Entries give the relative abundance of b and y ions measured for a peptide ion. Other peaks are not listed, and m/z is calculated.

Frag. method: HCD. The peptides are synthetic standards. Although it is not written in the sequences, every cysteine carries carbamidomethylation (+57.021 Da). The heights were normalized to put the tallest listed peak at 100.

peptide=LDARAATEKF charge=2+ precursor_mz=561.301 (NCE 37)
166.086 <13> (y1)
264.150 <1> (b5²⁺)
294.181 <50> (y2)
299.669 <2> (b6²⁺)
350.193 <3> (b7²⁺)
423.224 <3> (y3)
456.257 <26> (b4)
478.762 <4> (b9²⁺)
524.271 <2> (y4)
527.294 <62> (b5)
598.331 <75> (b6)
699.378 <54> (b7)
828.421 <100> (b8)
956.516 <7> (b9)

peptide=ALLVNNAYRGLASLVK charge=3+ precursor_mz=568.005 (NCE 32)
147.113 <14> (y1)
185.128 <43> (b2)
246.181 <10> (y2)
298.213 <13> (b3)
359.265 <2> (y3)
446.297 <3> (y4)
503.806 <2> (y9²⁺)
517.334 <2> (y5)
536.799 <1> (b10²⁺)
539.324 <2> (y10²⁺)
596.346 <7> (y11²⁺)
653.367 <63> (y12²⁺)
687.440 <3> (y7)
702.902 <76> (y13²⁺)
759.444 <100> (y14²⁺)
815.986 <3> (y15²⁺)
1072.590 <2> (b10)

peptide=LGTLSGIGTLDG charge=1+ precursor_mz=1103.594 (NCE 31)
171.113 <13> (b2)
272.160 <71> (b3)
304.150 <18> (y3)
385.245 <22> (b4)
405.198 <11> (y4)
462.219 <22> (y5)
472.277 <22> (b5)
529.298 <100> (b6)
575.304 <20> (y6)
632.325 <24> (y7)
642.382 <38> (b7)
699.404 <11> (b8)
719.357 <24> (y8)
800.451 <16> (b9)
913.535 <11> (b10)

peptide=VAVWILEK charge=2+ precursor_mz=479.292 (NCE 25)
147.113 <5> (y1)
171.113 <90> (b2)
270.181 <14> (b3)
276.155 <7> (y2)
344.705 <2> (y5²⁺)
389.239 <16> (y3)
394.239 <34> (y6²⁺)
429.758 <1> (y7²⁺)
456.261 <3> (b4)
502.324 <26> (y4)
569.345 <2> (b5)
688.403 <75> (y5)
787.471 <100> (y6)
858.508 <47> (y7)

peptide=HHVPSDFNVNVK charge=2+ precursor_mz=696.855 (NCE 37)
147.113 <16> (y1)
246.181 <7> (y2)
275.125 <100> (b2)
337.156 <5> (b6²⁺)
360.224 <18> (y3)
374.194 <29> (b3)
410.690 <3> (b7²⁺)
459.293 <8> (y4)
467.712 <11> (b8²⁺)
510.261 <3> (y9²⁺)
517.246 <4> (b9²⁺)
573.336 <3> (y5)
673.305 <9> (b6)
720.404 <9> (y6)
820.374 <8> (b7)
835.431 <3> (y7)
934.417 <15> (b8)
1019.516 <37> (y9)
1118.584 <9> (y10)
1147.528 <2> (b10)

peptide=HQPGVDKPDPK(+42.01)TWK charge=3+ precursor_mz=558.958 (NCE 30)
147.113 <4> (y1)
266.125 <53> (b2)
333.192 <4> (y2)
351.203 <4> (y5²⁺)
420.199 <2> (b4)
434.240 <4> (y3)
457.243 <15> (y7²⁺)
487.738 <12> (b9²⁺)
519.267 <5> (b5)
521.290 <4> (y8²⁺)
578.803 <3> (y9²⁺)
621.317 <1> (b11²⁺)
628.338 <2> (y10²⁺)
634.294 <6> (b6)
656.848 <6> (y11²⁺)
671.841 <2> (b12²⁺)
701.398 <44> (y5)
705.375 <100> (y12²⁺)
762.389 <3> (b7)
764.881 <1> (b13²⁺)
769.404 <3> (y13²⁺)
816.425 <3> (y6)
913.478 <28> (y7)
1041.573 <3> (y8)
1156.600 <2> (y9)

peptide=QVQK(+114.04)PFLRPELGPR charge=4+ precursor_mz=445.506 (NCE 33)
175.119 <2> (y1)
228.134 <3> (b2)
272.172 <1> (y2)
329.193 <3> (y3)
356.193 <2> (b3)
394.565 <7> (y10³⁺)
412.741 <5> (y7²⁺)
442.277 <5> (y4)
469.283 <18> (y8²⁺)
475.277 <1> (y11³⁺)
542.817 <31> (y9²⁺)
591.343 <100> (y10²⁺)
668.373 <7> (y6)
669.370 <2> (b10²⁺)
712.412 <2> (y11²⁺)

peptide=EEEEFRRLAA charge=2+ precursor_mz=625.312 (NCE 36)
161.092 <25> (y2)
259.092 <72> (b2)
367.227 <91> (y6²⁺)
388.135 <10> (b3)
430.277 <29> (y4)
431.748 <59> (y7²⁺)
488.728 <53> (b7²⁺)
496.270 <100> (y8²⁺)
545.270 <22> (b8²⁺)
560.791 <87> (y9²⁺)
580.788 <84> (b9²⁺)

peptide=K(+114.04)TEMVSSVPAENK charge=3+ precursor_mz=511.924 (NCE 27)
131.081 <1> (y2²⁺)
147.113 <4> (y1)
261.156 <6> (y2)
279.648 <33> (y5²⁺)
329.182 <3> (y6²⁺)
352.176 <5> (b5²⁺)
390.198 <2> (y3)
416.214 <2> (y8²⁺)
439.208 <2> (b7²⁺)
461.235 <5> (y4)
558.288 <100> (y5)
604.276 <16> (b4)
657.357 <5> (y6)
703.344 <11> (b5)
744.389 <6> (y7)
790.376 <5> (b6)
831.421 <9> (y8)
877.408 <19> (b7)
976.477 <5> (b8)

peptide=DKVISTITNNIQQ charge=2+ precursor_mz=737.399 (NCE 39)
147.076 <18> (y1)
244.129 <77> (b2)
275.135 <26> (y2)
343.198 <100> (b3)
429.750 <4> (b8²⁺)
456.282 <71> (b4)
486.772 <2> (b9²⁺)
543.314 <14> (b5)
543.793 <5> (b10²⁺)
644.361 <33> (b6)
757.445 <24> (b7)
858.493 <10> (b8)
972.536 <14> (b9)
1086.579 <28> (b10)
1199.663 <3> (b11)